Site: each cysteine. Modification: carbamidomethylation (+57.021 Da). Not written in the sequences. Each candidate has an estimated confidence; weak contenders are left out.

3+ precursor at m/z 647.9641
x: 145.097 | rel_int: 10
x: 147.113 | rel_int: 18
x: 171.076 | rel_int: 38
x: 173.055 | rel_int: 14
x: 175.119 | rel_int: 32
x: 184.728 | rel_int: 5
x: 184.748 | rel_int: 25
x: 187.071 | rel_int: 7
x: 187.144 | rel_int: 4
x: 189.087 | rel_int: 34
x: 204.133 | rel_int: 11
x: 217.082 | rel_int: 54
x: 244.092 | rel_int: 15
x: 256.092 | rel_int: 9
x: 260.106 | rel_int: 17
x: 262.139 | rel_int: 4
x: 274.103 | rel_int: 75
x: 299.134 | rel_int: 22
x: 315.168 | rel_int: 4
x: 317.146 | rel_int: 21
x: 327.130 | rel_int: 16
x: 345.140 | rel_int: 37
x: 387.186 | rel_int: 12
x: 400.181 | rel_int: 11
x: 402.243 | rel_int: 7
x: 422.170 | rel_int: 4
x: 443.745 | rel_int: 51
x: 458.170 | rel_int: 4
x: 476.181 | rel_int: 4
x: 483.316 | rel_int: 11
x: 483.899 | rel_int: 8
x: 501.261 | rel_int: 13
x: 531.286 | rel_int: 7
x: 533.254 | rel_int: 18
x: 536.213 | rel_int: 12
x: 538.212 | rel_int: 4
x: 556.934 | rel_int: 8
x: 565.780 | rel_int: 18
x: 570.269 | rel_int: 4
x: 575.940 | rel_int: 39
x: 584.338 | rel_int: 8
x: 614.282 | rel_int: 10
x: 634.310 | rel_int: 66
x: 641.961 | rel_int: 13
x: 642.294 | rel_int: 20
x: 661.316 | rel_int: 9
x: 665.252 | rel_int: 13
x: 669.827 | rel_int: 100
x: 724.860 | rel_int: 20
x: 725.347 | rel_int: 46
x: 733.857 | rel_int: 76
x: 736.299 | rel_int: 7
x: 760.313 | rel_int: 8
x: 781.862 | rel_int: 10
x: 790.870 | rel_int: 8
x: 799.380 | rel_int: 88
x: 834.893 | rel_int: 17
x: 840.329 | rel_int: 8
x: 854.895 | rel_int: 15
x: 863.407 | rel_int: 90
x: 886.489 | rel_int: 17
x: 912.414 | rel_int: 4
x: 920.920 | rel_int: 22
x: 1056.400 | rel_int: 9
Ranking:
- TDGAMQAHEDAQREVQR [confident, 99%]
Precursor mass error: -2.8 ppm; Explained intensity: 78%; Bonds covered: 13 of 16; From protein: Rootletin (CROCC, Q5TZA2); Species: Homo sapiens; Observed mass: 1940.870 Da; Order taken from the database: A11-R13, V15-Q16
Peak annotations:
- y11^2+, 669.827
- y15^2+, 863.407
- y13^2+, 799.380
- y12^2+, 733.857
- b3, 274.103
- y10^2+, 634.310
- b2, 217.082
- y7^2+, 443.745
- y12-17^2+, 725.347
- y15^3+, 575.940
- b4, 345.140
- a2, 189.087
- y1, 175.119
- y16^2+, 920.920
- a4, 317.146
- p-17^3+, 642.294
- y9^2+, 565.780
- y7, 886.489
- y14^2+, 834.893
- internal MQ, 260.106
- b4-18, 327.130
- y15-17^2+, 854.895
- internal DGA, 244.092
- internal DG, 173.055
- p-18^3+, 641.961
- y8^2+, 501.261
- y16^3+, 614.282
- b3-18, 256.092
- y11-17^2+, 661.316
- b10, 1056.400
- y14^3+, 556.934
- y13-17^2+, 790.870
- y3, 402.243
- y4, 531.286
- internal DA, 187.071
- b5, 476.181
- y16-17^2+, 912.414
- b5-18, 458.170

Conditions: This sample is of Homo sapiens origin. Experimental condition: material: high-grade serous ovarian tumour tissue; clinical group: high-grade serous ovarian cancer. The enzyme used for digestion was trypsin. Fragmented using HCD.